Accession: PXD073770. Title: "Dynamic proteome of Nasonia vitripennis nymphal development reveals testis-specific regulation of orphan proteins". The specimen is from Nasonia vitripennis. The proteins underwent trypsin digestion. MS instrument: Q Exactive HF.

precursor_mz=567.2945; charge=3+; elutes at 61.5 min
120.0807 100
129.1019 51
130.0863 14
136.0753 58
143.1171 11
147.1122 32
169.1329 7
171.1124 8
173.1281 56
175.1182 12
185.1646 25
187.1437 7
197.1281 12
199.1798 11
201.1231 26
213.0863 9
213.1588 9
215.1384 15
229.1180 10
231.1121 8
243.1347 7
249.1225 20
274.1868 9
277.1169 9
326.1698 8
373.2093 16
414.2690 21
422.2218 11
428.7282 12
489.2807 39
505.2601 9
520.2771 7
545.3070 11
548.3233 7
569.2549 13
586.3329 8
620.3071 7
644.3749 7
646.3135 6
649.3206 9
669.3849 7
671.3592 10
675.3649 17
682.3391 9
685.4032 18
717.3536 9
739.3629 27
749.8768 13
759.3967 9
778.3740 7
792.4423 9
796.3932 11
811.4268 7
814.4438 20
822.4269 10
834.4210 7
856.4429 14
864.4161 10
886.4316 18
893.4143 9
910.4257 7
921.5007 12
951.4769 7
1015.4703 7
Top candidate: KFNVPVEFGLM(ox)SSTK
Assignment confidence: 99%
Theoretical neutral mass: 1698.8651 Da
Taxon: Nasonia vitripennis
Order taken from the database: K1-V4, S12-T14
Fragment ions: y1+ (147.1122), y4+ (422.2218), y5+ (569.2549), y6+ (682.3391), y7+ (739.3629), y8+ (886.4316), y9+ (1015.4703), b4+ (489.2807), b5+ (586.3329), b6+ (685.4032), b7+ (814.4438), y1-H2O+ (129.1019), y1-NH3+ (130.0863), y5-CH4SO+ (505.2601), y7-CH4SO+ (675.3649), y8-CH4SO+ (822.4269), y9-CH4SO+ (951.4769), internal PVE (326.1698), immonium F (120.0807)
Probable second peptide in the scan: YKLATSENFEELMK (3+), giving y4+ (520.2771), y5+ (649.3206), y6+ (796.3932), y7+ (910.4257)